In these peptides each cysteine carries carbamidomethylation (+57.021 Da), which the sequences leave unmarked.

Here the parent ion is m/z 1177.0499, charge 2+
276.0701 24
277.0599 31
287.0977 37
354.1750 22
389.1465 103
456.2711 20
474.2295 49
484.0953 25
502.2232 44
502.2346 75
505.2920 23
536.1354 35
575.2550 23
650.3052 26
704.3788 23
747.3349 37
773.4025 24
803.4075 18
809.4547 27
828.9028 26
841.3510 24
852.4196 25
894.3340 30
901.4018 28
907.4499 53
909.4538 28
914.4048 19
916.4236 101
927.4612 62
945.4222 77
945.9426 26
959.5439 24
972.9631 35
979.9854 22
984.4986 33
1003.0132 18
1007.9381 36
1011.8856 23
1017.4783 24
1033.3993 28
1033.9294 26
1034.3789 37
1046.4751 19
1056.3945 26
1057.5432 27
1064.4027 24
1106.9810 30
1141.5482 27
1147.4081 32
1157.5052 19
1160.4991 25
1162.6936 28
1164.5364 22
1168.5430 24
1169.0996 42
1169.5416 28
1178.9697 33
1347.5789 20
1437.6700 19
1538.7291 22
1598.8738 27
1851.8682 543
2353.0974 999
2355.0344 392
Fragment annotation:
b2	276.0701
b3	389.1465
b4	502.2346
b8-CH4SO	852.4196
y8	907.4499
b8	916.4236
b9	1017.4783
prec-NH3 2+	1168.5430
b11-CH4SO	1169.5416
b12	1347.5789
y13	1437.6700
y17	1851.8682
prec	2353.0974
ID: DCLIPM[Oxidation]GITSENVAEQFGISR (prob. 90%)
Monoisotopic mass: 2352.1090 Da; Precursor error: -10.1 ppm; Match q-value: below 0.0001; Protein match: Acetyl-CoA acyltransferase 1 (ACAA1, Q3ZC41); Taxon: Bos taurus; Observed mass: 2352.085 Da

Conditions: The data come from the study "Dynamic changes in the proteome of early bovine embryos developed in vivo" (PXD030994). The sample derives from Bos taurus. Experimental condition: strain: Holstein (donor dams); material: pooled embryos; setting: developed in vivo; time: 8-12 cell stage. Protease: trypsin. Recorded on timsTOF Pro.